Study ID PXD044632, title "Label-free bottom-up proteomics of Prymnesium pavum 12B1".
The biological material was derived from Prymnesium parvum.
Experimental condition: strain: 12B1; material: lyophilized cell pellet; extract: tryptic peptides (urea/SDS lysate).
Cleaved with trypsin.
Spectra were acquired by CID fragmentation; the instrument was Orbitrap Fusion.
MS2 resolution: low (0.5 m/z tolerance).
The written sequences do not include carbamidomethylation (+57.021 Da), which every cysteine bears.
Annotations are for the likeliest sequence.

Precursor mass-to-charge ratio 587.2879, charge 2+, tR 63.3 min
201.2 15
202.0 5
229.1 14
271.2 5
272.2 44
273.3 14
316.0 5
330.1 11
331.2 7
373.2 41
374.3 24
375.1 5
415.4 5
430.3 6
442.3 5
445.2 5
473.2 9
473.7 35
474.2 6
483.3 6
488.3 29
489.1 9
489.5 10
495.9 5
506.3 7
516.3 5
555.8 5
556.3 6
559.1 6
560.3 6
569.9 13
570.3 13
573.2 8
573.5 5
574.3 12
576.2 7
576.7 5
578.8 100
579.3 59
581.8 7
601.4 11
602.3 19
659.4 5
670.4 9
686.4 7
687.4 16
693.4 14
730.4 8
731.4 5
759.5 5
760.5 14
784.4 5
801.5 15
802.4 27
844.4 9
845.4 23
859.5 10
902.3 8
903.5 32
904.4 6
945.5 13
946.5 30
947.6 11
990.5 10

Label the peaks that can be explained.
201.2,a2
229.1,b2
272.2,y2
330.1,b3
373.2,y3
445.2,b4
473.7,y8^2
488.3,y4
489.1,y4 iso1
556.3,b5-NH3
573.2,b5
601.4,y5
686.4,b6
784.4,b7-NH3
801.5,b7
844.4,y7
902.3,b8
945.5,y8

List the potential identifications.
#1 DLTDQLDTPR [0.99]